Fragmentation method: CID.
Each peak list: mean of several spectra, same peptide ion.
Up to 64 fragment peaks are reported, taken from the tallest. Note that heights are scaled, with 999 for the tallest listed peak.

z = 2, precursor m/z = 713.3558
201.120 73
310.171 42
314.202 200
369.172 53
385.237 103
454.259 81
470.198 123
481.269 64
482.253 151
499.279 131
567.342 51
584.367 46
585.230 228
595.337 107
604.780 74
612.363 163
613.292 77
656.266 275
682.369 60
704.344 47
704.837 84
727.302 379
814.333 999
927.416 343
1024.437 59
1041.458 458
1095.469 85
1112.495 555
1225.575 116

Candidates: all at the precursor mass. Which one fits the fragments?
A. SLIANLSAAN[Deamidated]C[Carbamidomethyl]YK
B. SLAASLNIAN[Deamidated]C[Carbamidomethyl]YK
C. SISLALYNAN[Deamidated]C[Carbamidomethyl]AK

SLIANLSAAN[Deamidated]C[Carbamidomethyl]YK, option A. Number of matched b and y ions: 16 for A, 7 for B and 3 for C.

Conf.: firm
Labelled peaks: 201.120 [b2], 310.171 [y2], 314.202 [b3], 385.237 [b4], 470.198 [y3], 481.269 [b5-H2O], 482.253 [b5-NH3], 499.279 [b5], 584.367 [a6], 585.230 [y4], 595.337 [b6-NH3], 604.780 [y11-NH3^2], 612.363 [b6], 613.292 [y11^2], 656.266 [y5], 682.369 [b7-NH3], 704.344 [parent-H2O^2], 704.837 [parent-NH3^2], 727.302 [y6], 814.333 [y7], 927.416 [y8], 1024.437 [y9-NH3], 1041.458 [y9], 1095.469 [y10-NH3], 1112.495 [y10], 1225.575 [y11]